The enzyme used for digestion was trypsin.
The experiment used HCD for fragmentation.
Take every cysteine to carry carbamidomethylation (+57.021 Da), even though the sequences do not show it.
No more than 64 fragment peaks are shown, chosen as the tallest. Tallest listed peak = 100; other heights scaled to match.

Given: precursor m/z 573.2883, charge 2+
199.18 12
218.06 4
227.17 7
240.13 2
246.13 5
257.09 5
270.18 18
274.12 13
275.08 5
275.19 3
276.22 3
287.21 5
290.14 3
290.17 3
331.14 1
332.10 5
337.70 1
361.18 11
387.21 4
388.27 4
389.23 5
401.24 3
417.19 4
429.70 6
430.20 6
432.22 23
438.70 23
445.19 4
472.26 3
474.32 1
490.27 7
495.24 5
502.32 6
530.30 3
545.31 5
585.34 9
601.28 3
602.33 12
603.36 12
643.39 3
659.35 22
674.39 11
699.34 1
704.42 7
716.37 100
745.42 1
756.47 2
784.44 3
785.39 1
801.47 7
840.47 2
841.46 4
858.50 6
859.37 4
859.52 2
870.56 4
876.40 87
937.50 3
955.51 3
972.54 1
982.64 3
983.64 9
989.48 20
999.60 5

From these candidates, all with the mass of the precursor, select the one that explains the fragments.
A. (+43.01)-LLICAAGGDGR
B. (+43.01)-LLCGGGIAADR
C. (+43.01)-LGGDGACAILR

Choose B, (+43.01)-LLCGGGIAADR. Matching b and y ions: 5 for A, 14 for B and 2 for C.

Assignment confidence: 0.99
Annotation:
290.14  y2
361.18  y3
432.22  y4
545.31  y5
602.33  y6
659.35  y7
716.37  y8
876.40  y9
438.70  y9++
989.48  y10
495.24  y10++
270.18  b2
601.28  b6
785.39  b8
699.34  y8-NH3
859.37  y9-NH3
429.70  y9-H2O++
218.06  internal-CG
246.13  internal-LC-CO
274.12  internal-LC
275.08  internal-CGG
331.14  internal-LCG
332.10  internal-CGGG
430.20  y9-H2O++ isotope